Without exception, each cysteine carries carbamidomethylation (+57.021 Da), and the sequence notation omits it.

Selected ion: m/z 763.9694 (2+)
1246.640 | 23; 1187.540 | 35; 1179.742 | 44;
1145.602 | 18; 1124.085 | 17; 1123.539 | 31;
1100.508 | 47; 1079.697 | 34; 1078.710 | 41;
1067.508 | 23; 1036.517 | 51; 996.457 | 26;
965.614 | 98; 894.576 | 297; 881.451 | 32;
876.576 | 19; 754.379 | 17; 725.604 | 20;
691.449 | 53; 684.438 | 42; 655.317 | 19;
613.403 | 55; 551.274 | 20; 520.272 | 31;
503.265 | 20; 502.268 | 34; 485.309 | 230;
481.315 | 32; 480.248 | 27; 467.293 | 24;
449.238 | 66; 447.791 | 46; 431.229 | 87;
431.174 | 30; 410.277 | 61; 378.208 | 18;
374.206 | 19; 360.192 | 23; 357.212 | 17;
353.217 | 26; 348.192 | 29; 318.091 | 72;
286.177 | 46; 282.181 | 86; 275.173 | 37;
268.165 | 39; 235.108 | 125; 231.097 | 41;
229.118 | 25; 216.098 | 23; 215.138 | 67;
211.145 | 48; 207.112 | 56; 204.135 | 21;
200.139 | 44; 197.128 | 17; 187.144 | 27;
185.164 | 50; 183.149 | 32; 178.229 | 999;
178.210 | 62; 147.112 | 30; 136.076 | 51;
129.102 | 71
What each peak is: 129.102 (y1-H2O); 136.076 (imm Y); 147.112 (y1); 204.135 (y2); 207.112 (a2); 235.108 (b2); 268.165 (internal AIT-H2O); 275.173 (y3); 282.181 (internal LAP); 286.177 (internal AIT); 348.192 (b3); 353.217 (internal APIA); 410.277 (internal PIAK); 431.229 (b4-H2O); 447.791 (y9++); 449.238 (b4); 485.309 (y5); 613.403 (y6); 684.438 (y7); 894.576 (y9); 965.614 (y10); 1078.710 (y11); 1179.742 (y12)
Possible sequences:
- YAITLAPIAKPLAGK (secure)
Theoretical neutral mass: 1525.9232 Da
Explained intensity: 43%
Backbone bonds with an ion: 11 of 14
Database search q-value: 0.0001
From protein: H/ACA ribonucleoprotein complex subunit 2-like protein (At5g08180, Q9LEY9)
Residues: 18-32
Neutral mass: 1525.924 Da
Stretches of unproven order: Y1-A2, P7-I8, P11-L12

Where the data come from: organism=Arabidopsis thaliana. The sample: strain: Col-0; method: IP-MS, 140 min gradient, Orbitrap. Peptides were produced with trypsin as the protease. Fragmentation: HCD.